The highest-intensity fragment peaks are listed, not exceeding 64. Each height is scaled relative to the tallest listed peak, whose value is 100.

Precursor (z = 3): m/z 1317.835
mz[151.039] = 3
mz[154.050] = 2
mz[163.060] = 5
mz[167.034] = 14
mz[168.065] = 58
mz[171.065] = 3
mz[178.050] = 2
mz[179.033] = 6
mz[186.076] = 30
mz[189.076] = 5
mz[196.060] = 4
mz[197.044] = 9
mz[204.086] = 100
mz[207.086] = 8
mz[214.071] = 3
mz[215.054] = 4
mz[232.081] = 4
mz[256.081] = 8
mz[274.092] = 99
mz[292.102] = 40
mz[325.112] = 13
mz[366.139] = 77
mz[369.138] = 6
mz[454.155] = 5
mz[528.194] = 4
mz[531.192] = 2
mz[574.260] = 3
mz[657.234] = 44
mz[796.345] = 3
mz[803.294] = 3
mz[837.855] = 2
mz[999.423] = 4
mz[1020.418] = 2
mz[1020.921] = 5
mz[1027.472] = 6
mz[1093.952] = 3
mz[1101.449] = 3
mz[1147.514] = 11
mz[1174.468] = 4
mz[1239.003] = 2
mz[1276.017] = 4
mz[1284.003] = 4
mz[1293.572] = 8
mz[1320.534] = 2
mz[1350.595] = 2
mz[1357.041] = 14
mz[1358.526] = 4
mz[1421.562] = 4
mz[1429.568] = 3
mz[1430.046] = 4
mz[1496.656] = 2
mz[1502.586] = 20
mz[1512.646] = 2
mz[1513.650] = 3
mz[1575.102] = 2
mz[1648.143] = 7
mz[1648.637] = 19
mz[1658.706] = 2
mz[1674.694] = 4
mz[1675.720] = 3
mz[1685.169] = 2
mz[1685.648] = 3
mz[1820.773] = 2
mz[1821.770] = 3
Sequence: no confident match

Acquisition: The protease here was trypsin. Fragmentation used: HCD.